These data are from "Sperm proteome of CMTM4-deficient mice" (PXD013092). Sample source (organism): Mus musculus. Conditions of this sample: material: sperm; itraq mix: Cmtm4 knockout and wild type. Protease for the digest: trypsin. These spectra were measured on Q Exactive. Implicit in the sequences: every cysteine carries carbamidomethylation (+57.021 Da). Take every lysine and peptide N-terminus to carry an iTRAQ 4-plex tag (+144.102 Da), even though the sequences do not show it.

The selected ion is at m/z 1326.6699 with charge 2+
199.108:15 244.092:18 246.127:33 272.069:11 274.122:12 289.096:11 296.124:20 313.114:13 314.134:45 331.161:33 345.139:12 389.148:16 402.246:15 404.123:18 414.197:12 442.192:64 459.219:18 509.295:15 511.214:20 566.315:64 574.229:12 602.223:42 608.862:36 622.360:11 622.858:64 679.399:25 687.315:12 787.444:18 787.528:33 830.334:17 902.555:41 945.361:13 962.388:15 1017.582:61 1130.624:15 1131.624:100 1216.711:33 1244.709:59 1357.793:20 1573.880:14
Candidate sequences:
- SLGLKDDNIIFSVPTDQCIDN, 90%
Formula: C109[13C]6H186N28[15N]2O39S; Theoretical neutral mass: 2651.3356 Da; Precursor mass error: -3.9 ppm; Backbone bonds with an ion: 8 of 20; Protein's organism: Mus musculus; Neutral mass: 2651.325 Da
Peak labels:
ion	m/z
y(8)	962.388
b(3)	402.246
b(5)	787.528
b(6)	902.555
b(7)	1017.582
b(8)	1131.624
b(9)	1244.709
b(10)	1357.793
b(10)^2+	679.399
y(8)-17	945.361
b(12)-18	1573.880
b(12)-18^2+	787.444
a(9)	1216.711
PTD-18 internal	296.124
PTD internal	314.134
TDQ internal	345.139
CID internal	389.148
DQC internal	404.123
PTDQ internal	442.192
PTDQC internal	602.223